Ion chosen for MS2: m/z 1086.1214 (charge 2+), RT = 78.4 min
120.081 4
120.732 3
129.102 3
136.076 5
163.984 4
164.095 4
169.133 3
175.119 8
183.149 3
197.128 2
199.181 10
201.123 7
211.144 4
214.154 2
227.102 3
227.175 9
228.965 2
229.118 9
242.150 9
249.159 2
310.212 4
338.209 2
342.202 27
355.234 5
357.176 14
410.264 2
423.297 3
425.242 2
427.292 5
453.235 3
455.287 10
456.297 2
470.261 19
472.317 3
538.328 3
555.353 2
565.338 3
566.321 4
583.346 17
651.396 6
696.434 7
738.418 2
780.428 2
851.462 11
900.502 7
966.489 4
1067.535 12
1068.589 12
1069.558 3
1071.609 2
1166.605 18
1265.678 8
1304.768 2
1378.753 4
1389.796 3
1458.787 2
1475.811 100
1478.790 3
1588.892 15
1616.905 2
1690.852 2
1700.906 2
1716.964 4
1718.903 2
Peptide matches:
#1 LIDLQLPLVVTDAETYLVR: 99%
Formula: C100H167N23O30 | Explained intensity: 80% | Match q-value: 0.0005
Ion assignments:
  175.12 y1
  780.43 y6
  851.46 y7
  966.49 y8
  1067.54 y9
  1166.61 y10
  1265.68 y11
  1378.75 y12
  1475.81 y13
  1588.89 y14
  1716.96 y15
  227.18 b2
  342.20 b3
  455.29 b4
  583.35 b5
  696.43 b6
  1458.79 y13-NH3
  565.34 b5-H2O
  566.32 b5-NH3
  199.18 a2
  427.29 a4
  555.35 a5
  183.15 internal-LP-CO
  201.12 internal-VT
  211.14 internal-LP
  214.15 internal-LQ-CO
  229.12 internal-ID
  242.15 internal-LQ
  310.21 internal-PLV
  355.23 internal-LQL
  357.18 internal-DLQ
  423.30 internal-LPLV
  470.26 internal-IDLQ
  136.08 immonium Y

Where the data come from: Protease: trypsin. Peptides were fragmented with HCD and the spectra were recorded on Orbitrap Exploris 480.